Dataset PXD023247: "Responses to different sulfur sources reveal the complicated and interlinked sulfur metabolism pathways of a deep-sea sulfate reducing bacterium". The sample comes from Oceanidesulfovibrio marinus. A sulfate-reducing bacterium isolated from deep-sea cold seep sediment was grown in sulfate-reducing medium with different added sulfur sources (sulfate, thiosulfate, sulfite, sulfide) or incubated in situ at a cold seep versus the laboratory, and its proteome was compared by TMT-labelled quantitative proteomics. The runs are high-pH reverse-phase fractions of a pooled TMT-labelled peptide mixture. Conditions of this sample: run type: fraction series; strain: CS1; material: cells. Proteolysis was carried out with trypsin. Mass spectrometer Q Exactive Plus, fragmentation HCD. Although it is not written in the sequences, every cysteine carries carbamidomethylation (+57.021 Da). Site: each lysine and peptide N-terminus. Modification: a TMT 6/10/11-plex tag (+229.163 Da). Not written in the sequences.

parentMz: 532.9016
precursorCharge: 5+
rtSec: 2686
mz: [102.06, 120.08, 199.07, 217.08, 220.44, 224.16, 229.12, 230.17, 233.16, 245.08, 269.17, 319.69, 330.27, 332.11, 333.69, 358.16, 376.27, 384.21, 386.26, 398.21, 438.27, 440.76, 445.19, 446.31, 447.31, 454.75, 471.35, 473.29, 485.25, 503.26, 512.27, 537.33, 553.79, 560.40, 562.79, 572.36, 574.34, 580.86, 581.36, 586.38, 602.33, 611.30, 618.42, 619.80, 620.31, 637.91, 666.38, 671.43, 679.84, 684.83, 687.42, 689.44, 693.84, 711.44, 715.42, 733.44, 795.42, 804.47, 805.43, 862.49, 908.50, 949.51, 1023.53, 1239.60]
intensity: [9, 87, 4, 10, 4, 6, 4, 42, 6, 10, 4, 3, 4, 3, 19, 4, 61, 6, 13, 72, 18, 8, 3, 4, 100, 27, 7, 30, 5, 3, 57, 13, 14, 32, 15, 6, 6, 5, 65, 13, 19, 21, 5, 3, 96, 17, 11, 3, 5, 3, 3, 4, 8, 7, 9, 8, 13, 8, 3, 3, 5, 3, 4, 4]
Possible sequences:
* AHVEELDTDFIKDELAK	almost certain, 99%
PTMs: only the fixed ones; Elemental formula: C111[13C]12H197N24[15N]3O37; Precursor error: +1.5 ppm; Intensity explained: 92%; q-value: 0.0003; Protein match: Adenylosuccinate lyase (DQK91_02565, A0A6P1ZM09); Location: 61-77
Annotated peaks:
102.06 imm(E)
120.08 imm(F)
199.07 internal DT-H2O
217.08 internal DT
224.16 y2++
229.12 internal VE
230.17 tag ion
245.08 internal DE
269.17 b3++
332.11 internal DTD
333.69 b4++
358.16 internal VEE
376.27 y1
398.21 b5++
438.27 b2
445.19 internal LDTD
447.31 y2
454.75 b6++
471.35 internal IK
473.29 internal KD
503.26 b7-H2O++
512.27 b7++
537.33 b3
553.79 b8-H2O++
560.40 y3
562.79 b8++
572.36 y6-H2O++
581.36 y6++
586.38 internal IKD
602.33 internal KDE
611.30 b9-H2O++
618.42 internal FIK
620.31 b9++
637.91 y7++
666.38 b4
671.43 y4-H2O
684.83 b10-H2O++
689.44 y4
693.84 b10++
711.44 y8++
715.42 internal IKDE
733.44 internal DFIK
795.42 b5
804.47 y5
908.50 b6
1023.53 b7
1239.60 b9